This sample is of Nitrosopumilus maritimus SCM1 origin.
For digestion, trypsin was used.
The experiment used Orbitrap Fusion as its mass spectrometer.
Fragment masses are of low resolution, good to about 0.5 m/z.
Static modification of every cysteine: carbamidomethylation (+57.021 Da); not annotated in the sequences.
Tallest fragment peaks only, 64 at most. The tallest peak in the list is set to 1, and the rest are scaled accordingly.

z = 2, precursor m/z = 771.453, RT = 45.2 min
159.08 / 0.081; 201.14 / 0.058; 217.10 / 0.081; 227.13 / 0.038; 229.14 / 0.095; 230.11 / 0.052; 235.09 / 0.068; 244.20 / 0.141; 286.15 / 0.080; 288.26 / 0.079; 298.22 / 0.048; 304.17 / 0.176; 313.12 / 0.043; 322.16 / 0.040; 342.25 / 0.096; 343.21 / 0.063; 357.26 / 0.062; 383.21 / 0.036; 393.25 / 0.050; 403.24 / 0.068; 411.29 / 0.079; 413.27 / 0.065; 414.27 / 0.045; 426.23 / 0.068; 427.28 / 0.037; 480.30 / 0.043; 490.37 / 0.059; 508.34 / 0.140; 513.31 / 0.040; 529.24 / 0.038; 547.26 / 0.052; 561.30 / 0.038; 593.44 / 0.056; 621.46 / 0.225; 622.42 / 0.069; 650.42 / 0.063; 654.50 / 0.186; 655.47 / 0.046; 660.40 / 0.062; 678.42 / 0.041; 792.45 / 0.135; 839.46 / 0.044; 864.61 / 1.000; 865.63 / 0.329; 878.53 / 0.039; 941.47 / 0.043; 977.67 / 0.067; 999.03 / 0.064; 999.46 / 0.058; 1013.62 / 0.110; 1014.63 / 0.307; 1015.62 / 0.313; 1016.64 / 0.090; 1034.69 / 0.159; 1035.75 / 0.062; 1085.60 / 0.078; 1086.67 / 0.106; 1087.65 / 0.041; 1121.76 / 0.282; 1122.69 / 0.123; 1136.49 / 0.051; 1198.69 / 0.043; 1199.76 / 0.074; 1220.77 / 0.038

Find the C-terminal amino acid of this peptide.
Lysine (K)

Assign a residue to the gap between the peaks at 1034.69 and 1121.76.
A residue mass of 87.03, that of serine (S), matches the observed gap of 87.07.

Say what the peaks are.
m/z 244.20: y2
m/z 357.26: y3
m/z 654.50: y6
m/z 864.61: y8
m/z 977.67: y9
m/z 1034.69: y10
m/z 1121.76: y11
m/z 1220.77: y12
m/z 235.09: b2
m/z 322.16: b3
m/z 508.34: b5
m/z 678.42: b7
m/z 227.13: y2-NH3
m/z 217.10: b2-H2O
m/z 304.17: b3-H2O
m/z 403.24: b4-H2O
m/z 490.37: b5-H2O
m/z 547.26: b6-H2O
m/z 660.40: b7-H2O
m/z 393.25: a4
m/z 480.30: a5
m/z 650.42: a7
m/z 655.47: y6 M+1
m/z 865.63: y8 M+1
m/z 1035.75: y10 M+1
m/z 1122.69: y11 M+1

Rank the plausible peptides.
FSSVSGIPLPSLLPK
Reliability: 0.99
Alternative assignments: n/a

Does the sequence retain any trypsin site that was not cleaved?
The peptide contains none.